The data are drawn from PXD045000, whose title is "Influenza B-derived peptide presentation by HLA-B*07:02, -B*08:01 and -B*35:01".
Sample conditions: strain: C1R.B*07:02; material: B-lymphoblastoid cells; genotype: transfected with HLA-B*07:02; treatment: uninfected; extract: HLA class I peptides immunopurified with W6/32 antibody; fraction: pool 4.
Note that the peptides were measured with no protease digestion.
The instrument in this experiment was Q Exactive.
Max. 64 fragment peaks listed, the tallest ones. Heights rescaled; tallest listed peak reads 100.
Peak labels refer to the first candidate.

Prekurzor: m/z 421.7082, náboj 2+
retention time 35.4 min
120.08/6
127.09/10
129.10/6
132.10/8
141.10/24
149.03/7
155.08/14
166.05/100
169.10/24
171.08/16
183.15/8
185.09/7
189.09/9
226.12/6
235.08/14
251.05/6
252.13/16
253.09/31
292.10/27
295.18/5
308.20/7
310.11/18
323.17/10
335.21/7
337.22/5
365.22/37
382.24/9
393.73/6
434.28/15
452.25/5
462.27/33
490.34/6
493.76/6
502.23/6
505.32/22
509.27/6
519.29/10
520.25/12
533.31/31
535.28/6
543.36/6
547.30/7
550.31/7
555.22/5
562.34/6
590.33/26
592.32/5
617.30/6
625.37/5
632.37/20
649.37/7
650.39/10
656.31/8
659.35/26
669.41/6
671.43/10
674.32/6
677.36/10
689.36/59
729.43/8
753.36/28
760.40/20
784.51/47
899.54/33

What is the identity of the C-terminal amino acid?
Methionine [M].

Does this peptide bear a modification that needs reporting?
Yes, it bears oxidation on M9.

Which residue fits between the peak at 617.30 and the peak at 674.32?
Gap of 57.02 observed, consistent with residue mass 57.02 for glycine (G).

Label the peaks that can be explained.
166.05 → y1 +M[+15.9949]
253.09 → y2 +S
310.11 → y3 +G
520.25 → y5 +PL
617.30 → y6 +P
674.32 → y7 +G
169.10 → b2 +AP
226.12 → b3 +G
323.17 → b4 +P
533.31 → b6 +PL
590.33 → b7 +G
677.36 → b8 +S
189.09 → y2-CH4SO
235.08 → y2-H2O
292.10 → y3-H2O
502.23 → y5-H2O
656.31 → y7-H2O
753.36 → y8-H2O
659.35 → b8-H2O
141.10 → a2
295.18 → a4
505.32 → a6
562.34 → a7
649.37 → a8
127.09 → PG-CO internal
155.08 → PG internal
252.13 → PGP internal
308.20 → PPL internal
365.22 → GPPL internal
452.25 → PPLGS internal
462.27 → PGPPL internal
519.29 → PGPPLG internal

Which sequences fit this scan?
APGPPLGSM[+15.9949] (confidence 99%)

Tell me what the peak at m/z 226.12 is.
The peak at m/z 226.12 is the ion b3, which here means the first 3 residues (APG), charge 1+.

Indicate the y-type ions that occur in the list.
y1, y2, y3, y5, y6 and y7.